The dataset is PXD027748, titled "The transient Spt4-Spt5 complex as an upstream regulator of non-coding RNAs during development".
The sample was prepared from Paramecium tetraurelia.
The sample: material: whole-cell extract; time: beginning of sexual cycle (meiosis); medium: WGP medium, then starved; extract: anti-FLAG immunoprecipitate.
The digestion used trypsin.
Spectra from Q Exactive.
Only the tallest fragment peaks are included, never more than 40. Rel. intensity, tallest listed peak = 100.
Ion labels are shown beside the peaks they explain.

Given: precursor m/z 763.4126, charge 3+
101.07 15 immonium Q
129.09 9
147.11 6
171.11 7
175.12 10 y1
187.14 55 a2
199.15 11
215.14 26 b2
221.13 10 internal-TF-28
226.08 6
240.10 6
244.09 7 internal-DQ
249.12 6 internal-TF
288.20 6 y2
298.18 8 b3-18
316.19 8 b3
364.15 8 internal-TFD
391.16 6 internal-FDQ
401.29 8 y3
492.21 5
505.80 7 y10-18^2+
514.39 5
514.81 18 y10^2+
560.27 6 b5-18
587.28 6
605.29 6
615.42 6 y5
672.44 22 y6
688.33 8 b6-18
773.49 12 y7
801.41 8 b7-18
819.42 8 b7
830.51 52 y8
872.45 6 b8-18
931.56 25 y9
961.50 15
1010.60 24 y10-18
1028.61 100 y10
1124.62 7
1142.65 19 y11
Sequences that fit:
1. TLTFDQLAQQNPTGTGTILLR: 99%
Theoretical neutral mass: 2287.2172 Da
Matched intensity: 85%
Cleavages seen: 13 of 20
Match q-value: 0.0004
Stretches of unproven order: T1-L2, F4-L7, A8-Q10, T17-I18